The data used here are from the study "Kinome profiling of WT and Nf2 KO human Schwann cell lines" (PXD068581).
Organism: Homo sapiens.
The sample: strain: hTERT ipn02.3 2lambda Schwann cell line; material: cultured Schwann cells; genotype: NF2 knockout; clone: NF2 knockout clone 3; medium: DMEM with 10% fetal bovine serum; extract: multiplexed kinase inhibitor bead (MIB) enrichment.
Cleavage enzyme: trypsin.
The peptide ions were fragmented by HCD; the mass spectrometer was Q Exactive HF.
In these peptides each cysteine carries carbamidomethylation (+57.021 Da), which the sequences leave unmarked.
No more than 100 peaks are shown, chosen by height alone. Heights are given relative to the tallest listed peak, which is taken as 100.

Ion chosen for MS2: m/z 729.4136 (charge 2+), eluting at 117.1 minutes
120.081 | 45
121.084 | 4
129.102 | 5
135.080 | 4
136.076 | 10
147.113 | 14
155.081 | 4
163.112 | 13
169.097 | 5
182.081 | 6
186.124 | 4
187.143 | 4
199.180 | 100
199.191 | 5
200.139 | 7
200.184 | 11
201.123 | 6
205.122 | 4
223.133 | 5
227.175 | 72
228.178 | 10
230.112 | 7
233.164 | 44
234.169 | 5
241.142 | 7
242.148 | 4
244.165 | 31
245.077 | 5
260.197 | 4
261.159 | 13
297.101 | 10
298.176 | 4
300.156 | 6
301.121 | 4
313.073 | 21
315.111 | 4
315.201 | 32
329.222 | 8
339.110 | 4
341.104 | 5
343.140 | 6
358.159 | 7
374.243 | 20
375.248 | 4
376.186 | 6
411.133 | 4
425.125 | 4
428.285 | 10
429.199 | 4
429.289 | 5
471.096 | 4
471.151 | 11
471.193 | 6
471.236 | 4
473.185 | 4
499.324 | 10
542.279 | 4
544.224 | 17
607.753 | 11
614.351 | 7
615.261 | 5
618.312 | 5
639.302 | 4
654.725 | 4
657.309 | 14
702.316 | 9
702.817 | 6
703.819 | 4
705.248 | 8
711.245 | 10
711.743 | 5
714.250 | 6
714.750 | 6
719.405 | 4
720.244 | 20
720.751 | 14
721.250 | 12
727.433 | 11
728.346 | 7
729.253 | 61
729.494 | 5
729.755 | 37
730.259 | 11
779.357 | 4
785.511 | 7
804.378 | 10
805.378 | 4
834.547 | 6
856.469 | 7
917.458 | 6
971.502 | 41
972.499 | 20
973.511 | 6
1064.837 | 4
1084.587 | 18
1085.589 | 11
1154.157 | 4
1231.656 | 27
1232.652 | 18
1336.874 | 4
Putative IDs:
1. IIFIDELDAIAPK - 0.99
Modifications: none
Mass error: -3.5 ppm
Explained intensity: 55%
Bond coverage: 11 of 12
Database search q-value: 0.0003
Organism: Homo sapiens
Cleavage: one end was not made by the enzyme
Residues the ladder does not order: none
Marked peaks: 199.18 = a2+, 227.18 = b2+, 120.08 = F immonium, 233.16 = internal IF-CO, 971.50 = y9+, 315.20 = y3+, 244.17 = y2+, 1231.66 = y11+, 374.24 = b3+, 972.50 = y9+ isotope, 1232.65 = y11+ isotope, 1084.59 = y10+, 147.11 = y1+, 261.16 = internal IF, 1085.59 = y10+ isotope, 727.43 = y7+, 200.18 = a2+ isotope, 499.32 = y5+, 428.29 = y4+, 228.18 = b2+ isotope, 856.47 = y8+, 358.16 = internal IDE, 614.35 = y6+, 973.51 = y9+ 2nd isotope, 300.16 = internal LDA, 376.19 = internal FID, 129.10 = y1-H2O+, 169.10 = internal AP, 245.08 = internal DE, 429.29 = y4+ isotope, 234.17 = internal IF-CO isotope, 429.20 = internal ELDA, 298.18 = y3-NH3+, 473.19 = internal DELD, 121.08 = F immonium isotope, 375.25 = b3+ isotope